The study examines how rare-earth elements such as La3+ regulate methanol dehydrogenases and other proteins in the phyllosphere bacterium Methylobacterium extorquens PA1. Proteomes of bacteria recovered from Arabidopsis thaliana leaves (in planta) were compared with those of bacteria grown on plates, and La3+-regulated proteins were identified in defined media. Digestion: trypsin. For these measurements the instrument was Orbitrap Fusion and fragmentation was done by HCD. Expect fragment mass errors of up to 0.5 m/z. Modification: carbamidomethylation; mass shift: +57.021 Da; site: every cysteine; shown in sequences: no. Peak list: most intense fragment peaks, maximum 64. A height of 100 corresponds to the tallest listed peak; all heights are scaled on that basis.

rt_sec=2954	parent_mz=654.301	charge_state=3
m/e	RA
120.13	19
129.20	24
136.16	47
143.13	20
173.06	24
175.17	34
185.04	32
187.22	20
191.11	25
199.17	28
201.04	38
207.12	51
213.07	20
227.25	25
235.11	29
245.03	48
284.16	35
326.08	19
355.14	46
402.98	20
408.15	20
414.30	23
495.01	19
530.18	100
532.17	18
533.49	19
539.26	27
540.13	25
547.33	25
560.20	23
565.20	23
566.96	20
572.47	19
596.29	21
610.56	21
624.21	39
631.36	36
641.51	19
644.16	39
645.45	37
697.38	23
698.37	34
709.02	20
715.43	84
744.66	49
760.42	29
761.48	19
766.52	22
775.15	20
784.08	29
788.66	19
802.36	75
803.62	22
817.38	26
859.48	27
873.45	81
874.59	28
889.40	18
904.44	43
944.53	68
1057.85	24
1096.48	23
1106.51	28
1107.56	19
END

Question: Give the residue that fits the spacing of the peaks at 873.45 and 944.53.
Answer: For a gap of 71.08, the match is alanine (A), with residue mass 71.04.

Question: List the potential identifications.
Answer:
#1 AYDEAPDAALAASGQPEER, probability 99%

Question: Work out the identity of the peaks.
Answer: 136.16 [imm. Y], 175.17 [y1], 207.12 [a2], 235.11 [b2], 530.18 [y4], 532.17 [b5-H2O], 624.21 [b13^2], 697.38 [y6-H2O or y14-H2O^2], 715.43 [y6], 802.36 [y7], 873.45 [y8], 874.59 [y8 iso1], 904.44 [b9], 944.53 [y9]

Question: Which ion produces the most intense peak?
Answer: The ion at m/z 530.18 is y4, corresponding to the last 4 residues (PEER), charge 1+.

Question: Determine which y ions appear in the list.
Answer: y1, y4, y6, y7, y8 and y9.